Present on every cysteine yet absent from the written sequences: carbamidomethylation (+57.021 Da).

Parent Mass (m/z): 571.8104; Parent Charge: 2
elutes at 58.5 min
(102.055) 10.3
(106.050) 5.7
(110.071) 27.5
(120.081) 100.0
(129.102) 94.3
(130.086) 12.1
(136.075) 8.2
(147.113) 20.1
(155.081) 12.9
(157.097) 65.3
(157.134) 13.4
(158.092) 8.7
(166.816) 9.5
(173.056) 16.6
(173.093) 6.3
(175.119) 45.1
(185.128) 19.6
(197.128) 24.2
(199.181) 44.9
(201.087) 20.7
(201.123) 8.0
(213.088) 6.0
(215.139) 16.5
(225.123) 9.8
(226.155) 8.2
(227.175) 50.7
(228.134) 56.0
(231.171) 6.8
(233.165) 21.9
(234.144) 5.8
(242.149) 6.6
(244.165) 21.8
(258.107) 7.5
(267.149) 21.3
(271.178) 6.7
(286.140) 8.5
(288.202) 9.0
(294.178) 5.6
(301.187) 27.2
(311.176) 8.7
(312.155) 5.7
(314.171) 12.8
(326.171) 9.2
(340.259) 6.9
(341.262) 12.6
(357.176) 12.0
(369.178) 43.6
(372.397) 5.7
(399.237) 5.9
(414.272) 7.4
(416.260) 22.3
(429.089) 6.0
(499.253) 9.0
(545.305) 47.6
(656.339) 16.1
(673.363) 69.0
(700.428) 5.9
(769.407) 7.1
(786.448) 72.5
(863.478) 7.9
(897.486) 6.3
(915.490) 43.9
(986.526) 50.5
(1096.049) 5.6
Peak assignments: 175.119: y1, 288.202: y2, 416.260: y3, 545.305: y4, 673.363: y5, 786.448: y6, 915.490: y7, 986.526: y8, 157.097: b1, 228.134: b2, 357.176: b3, 158.092: y1-NH3, 271.178: y2-NH3, 399.237: y3-NH3, 656.339: y5-NH3, 897.486: y7-H2O, 129.102: a1, 173.093: internal AE-CO, 201.087: internal AE, 242.149: internal LQ, 258.107: internal QE, 314.171: internal AEL, 499.253: internal LQEQ, 102.055: imm E
Match: [Carbamyl]-LAELQEQLR (confidence 99%)
Chemical formula: C48H83N15O17; Backbone bonds with an ion: 8 of 8; Organism: Homo sapiens; Order not shown by the fragments: none

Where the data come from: The sample material stems from Homo sapiens. Conditions of this sample: clinical group: histologically normal; time: adult; material: CD4+ T cells; extract: basic reversed-phase peptide fractionation; method: basic reversed-phase fractionation, LTQ Orbitrap Velos; fraction: 05. Enzyme used for proteolysis: trypsin. Fragmentation was carried out by HCD.